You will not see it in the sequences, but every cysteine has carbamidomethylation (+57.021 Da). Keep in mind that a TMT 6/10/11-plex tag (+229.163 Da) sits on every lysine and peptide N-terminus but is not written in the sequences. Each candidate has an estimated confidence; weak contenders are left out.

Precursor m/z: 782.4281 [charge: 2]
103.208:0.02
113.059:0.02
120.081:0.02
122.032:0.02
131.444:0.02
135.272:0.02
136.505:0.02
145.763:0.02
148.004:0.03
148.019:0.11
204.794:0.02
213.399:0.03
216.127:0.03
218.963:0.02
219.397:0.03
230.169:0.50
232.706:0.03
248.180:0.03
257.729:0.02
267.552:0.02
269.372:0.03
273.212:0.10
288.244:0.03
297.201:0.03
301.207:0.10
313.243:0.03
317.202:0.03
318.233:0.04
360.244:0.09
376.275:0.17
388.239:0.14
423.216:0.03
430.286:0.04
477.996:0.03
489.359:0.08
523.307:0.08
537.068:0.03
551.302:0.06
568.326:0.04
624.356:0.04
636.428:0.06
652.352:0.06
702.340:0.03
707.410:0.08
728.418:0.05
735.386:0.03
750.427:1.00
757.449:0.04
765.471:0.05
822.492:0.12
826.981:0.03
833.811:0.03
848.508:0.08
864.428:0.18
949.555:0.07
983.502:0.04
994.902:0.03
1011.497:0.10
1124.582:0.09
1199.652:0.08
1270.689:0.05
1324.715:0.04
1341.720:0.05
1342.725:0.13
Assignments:
* 376.275 = y1+ +K
* 489.359 = y2+ +L
* 636.428 = y3+ +F
* 765.471 = y4+ +E
* 301.207 = b1+ +A
* 388.239 = b2+ +S
* 551.302 = b3+ +Y
* 652.352 = b4+ +T
* 848.508 = y5-CH4SO+
* 949.555 = y6-CH4SO+
* 1199.652 = y8-CH4SO+
* 735.386 = b5-CH4SO+
* 864.428 = b6-CH4SO+
* 1011.497 = b7-CH4SO+
* 1124.582 = b8-CH4SO+
* 273.212 = a1+
* 360.244 = a2+
* 523.307 = a3+
* 624.356 = a4+
* 750.427 = p-CH4SO++
* 120.081 = immonium F
* 230.169 = cleaved tag
Call: ASYTM[Oxidation]EFLK
P(correct): 0.99
Other candidates: n/a
Modified residues: oxidation on M5; Monoisotopic mass: 1562.8420 Da; Explained intensity: 67%; Cleavages seen: 8 of 8; Order not shown by the fragments: none

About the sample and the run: enzyme=trypsin. Which instrument? Orbitrap Fusion Lumos.